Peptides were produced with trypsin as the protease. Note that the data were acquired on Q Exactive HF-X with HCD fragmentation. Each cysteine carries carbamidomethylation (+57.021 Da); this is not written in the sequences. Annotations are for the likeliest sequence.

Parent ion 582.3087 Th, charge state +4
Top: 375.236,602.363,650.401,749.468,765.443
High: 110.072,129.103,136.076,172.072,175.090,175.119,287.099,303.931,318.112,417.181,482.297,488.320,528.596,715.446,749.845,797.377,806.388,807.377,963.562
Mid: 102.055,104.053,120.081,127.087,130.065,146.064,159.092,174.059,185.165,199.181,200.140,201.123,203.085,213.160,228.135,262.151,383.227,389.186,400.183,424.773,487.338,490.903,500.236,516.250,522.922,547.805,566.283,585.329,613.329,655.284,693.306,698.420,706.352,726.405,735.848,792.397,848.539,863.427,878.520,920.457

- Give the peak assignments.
  imm(E) 102.06, imm(M) 104.05, imm(H) 110.07, a1 146.06, b1 174.06, y1 175.12, y2 262.15, y3 375.24, y4 488.32, b13^3+ 500.24, y5 602.36, b5 655.28, b12^2+ 693.31, y6-NH3 698.42, y6 715.45, b13^2+ 749.85, b14-H2O^2+ 797.38, b14^2+ 806.39

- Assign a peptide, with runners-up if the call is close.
  [Acetyl]-MESHKPSTSKDDLILNIISR (0.99)

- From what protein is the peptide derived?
  Transmembrane protein 126A (Tmem126a, Q9D8Y1), residues 1 to 20.

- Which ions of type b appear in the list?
  b1, b5, b12, b13 and b14.